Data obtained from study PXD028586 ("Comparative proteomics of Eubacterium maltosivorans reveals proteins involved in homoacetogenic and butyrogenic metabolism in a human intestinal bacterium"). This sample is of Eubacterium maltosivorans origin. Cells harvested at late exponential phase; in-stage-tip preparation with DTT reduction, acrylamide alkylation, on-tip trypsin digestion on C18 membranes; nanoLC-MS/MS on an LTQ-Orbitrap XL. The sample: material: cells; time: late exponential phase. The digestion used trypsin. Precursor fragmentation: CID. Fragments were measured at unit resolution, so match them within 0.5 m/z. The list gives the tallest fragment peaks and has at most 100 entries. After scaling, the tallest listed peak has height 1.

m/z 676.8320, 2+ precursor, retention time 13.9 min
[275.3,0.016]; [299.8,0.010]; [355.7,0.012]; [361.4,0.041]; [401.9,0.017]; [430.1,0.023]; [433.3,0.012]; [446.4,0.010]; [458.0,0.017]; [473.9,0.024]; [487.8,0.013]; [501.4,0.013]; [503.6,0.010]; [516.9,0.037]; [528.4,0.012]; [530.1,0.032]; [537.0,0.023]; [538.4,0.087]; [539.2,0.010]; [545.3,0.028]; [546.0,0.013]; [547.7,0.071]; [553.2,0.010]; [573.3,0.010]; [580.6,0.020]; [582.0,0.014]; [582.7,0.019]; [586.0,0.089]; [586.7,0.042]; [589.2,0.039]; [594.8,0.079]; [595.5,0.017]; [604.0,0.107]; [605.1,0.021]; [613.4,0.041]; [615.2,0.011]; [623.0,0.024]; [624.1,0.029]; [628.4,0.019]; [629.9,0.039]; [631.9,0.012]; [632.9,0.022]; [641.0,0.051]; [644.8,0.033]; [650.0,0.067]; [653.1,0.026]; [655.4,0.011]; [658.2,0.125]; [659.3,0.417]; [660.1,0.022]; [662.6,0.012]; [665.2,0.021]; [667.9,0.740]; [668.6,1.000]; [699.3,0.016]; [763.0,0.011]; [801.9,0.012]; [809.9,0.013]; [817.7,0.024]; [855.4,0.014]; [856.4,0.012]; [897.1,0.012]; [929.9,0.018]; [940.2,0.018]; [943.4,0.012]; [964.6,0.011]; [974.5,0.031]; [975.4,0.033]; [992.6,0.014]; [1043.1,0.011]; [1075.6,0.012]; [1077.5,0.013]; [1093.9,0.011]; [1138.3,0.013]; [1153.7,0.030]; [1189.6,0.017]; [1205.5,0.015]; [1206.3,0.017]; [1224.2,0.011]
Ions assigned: 667.9 prec-H2O++, 604.0 b9++ or y9-H2O++, 538.4 b8-H2O++, 361.4 y3+, 975.4 b7-NH3+, 974.5 b7-H2O+
Peptide: QYEDRYHTIK (highly likely)
Precursor error: -1.9 ppm
Share of listed intensity explained: 25%
Bond coverage: 1 of 9
From protein: Electron transfer flavoprotein small subunit (CPZ25_015215, A0A4P9CAI9)
Protein's organism: Eubacterium maltosivorans
Observed mass: 1351.649 Da